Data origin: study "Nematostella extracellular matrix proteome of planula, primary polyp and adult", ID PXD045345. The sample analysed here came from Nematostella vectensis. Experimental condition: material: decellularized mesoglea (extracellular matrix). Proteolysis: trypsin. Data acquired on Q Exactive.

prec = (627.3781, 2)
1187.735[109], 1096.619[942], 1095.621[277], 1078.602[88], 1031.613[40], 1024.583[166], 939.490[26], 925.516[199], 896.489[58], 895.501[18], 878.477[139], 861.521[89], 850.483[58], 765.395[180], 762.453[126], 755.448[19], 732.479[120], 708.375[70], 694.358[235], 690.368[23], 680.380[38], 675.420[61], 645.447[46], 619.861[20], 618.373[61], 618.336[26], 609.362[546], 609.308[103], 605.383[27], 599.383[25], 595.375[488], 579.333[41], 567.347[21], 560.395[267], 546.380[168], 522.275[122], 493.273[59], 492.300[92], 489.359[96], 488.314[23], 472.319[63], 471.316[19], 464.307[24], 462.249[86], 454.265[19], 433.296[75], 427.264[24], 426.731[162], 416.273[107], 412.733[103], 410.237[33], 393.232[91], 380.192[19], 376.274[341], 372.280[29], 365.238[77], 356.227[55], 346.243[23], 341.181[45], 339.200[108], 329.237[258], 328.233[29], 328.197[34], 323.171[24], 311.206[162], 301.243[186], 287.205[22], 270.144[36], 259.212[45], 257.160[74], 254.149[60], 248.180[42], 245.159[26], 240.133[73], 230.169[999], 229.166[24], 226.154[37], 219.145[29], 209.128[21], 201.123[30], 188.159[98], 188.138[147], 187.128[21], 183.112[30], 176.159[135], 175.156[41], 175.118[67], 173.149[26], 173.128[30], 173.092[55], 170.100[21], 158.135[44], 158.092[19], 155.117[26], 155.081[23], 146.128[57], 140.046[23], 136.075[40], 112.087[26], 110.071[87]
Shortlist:
1) [+229.1629]-VYSDALK[+229.1629] (very high, 99%)
Modified residues: a TMT 6/10/11-plex tag on the N-terminus and a TMT 6/10/11-plex tag on K7; Chemical formula: C52[13C]8H98N10[15N]2O16; Precursor error: -1.3 ppm; Matched intensity: 34%; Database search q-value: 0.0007; Protein match: Mitochondrial import inner membrane translocase subunit Tim21 (NEMVEDRAFT_v1g245816, A7SK73); Residues: 151-157
Marked peaks: {"imm Y": 136.08, "cleaved tag": 230.17, "a1": 301.24, "b1": 329.24, "y1": 376.27, "a2": 464.31, "y2": 489.36, "b2": 492.30, "y3": 560.40, "b3": 579.33, "p-H2O++": 618.37, "y4": 675.42, "b4": 694.36, "y5": 762.45, "b5": 765.40, "a6": 850.48, "b6": 878.48, "y6": 925.52}